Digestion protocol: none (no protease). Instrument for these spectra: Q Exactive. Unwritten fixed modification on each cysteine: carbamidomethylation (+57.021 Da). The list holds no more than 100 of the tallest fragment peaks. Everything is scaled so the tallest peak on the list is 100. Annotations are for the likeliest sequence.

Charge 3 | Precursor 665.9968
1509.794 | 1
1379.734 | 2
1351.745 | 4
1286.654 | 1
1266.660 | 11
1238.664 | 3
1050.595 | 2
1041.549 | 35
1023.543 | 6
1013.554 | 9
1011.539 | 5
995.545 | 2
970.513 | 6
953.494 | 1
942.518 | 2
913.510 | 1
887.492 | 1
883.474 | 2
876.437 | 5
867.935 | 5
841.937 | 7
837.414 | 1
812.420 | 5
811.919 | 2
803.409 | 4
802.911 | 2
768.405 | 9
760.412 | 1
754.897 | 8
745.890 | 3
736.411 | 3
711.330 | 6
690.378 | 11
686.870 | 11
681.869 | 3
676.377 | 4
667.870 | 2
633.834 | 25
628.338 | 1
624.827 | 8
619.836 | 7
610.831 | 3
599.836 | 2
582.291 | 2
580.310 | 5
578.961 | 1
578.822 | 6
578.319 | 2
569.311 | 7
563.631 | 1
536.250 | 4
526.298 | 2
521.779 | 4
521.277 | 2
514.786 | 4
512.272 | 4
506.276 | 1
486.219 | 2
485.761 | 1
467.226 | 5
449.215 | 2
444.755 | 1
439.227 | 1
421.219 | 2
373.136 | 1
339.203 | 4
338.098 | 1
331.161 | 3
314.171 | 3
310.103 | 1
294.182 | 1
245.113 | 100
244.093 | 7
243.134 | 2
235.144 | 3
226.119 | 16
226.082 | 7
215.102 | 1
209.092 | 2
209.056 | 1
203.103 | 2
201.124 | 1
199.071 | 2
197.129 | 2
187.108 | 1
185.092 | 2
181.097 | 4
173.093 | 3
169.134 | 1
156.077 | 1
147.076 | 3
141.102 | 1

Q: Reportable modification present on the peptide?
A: None to report.

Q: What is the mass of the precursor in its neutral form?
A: 1994.969 Da, the result of (m/z minus 1.00728) times 3.

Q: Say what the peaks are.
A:
199.071 → b2-H2O
201.124 → internal SL
226.082 → internal EN-H2O
226.119 → internal PQ
243.134 → internal IE
244.093 → internal EN
245.113 → y2
339.203 → internal PQI
373.136 → internal ENE
439.227 → a4
449.215 → b4-H2O
467.226 → b4
485.761 → b8++
486.219 → internal IENE
512.272 → b9-H2O++
521.277 → b9++
580.310 → b5
582.291 → internal PQIEN
624.827 → b11-H2O++
633.834 → b11++
681.869 → b12-NH3++
690.378 → b12++
711.330 → internal PQIENE
736.411 → b6
745.890 → b13-H2O++
754.897 → b13++
802.911 → b14-H2O++
803.409 → b14-NH3++
811.919 → b14++
867.935 → b15-NH3++
876.437 → b15++
883.474 → b7
942.518 → a8
953.494 → b8-NH3
970.513 → b8
1013.554 → a9
1023.543 → b9-H2O
1041.549 → b9
1238.664 → a11
1266.660 → b11
1351.745 → a12
1379.734 → b12

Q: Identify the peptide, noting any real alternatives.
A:
* ESLHLRFSAPQIENEPE - 99%

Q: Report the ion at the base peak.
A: The annotation at m/z 245.113 is y2, which stands for the last 2 residues (PE), charge 1+.

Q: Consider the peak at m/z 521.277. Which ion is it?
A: m/z 521.277 = b9++; the first 9 residues (ESLHLRFSA), charge 2+.

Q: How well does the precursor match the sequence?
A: We calculate m/z 665.9972, so the error is -0.6 ppm.